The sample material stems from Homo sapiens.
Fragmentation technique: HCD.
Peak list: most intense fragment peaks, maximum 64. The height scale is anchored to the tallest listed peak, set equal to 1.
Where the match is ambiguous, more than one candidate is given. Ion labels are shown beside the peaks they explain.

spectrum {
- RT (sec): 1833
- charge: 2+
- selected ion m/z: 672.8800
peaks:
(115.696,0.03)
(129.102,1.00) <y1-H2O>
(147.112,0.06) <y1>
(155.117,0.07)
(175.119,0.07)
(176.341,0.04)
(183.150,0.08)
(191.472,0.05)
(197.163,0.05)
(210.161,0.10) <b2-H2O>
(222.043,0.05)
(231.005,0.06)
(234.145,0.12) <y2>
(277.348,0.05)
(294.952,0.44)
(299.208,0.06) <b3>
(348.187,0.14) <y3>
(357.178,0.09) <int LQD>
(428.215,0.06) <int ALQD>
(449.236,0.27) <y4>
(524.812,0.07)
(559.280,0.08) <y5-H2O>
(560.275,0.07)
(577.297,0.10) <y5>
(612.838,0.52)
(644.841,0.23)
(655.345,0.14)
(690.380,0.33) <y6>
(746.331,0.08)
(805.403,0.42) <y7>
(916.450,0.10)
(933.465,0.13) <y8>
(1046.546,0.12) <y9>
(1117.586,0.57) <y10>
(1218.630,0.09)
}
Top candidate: KVALQDLQTNSK (almost certain)
Mods: none | Elemental formula: C57H101N17O20 | Monoisotopic mass: 1343.7409 Da | Precursor mass error: +3.4 ppm | Matched intensity: 61% | Bonds covered: 10 of 11 | Protein: TAF6-like RNA polymerase II p300/CBP-associated factor-associated factor 65 kDa subunit 6L (TAF6L, Q9Y6J9) | Residues: 177-188 | Species: Homo sapiens | Measured neutral mass: 1343.745 Da | Stretches of unproven order: K1-V2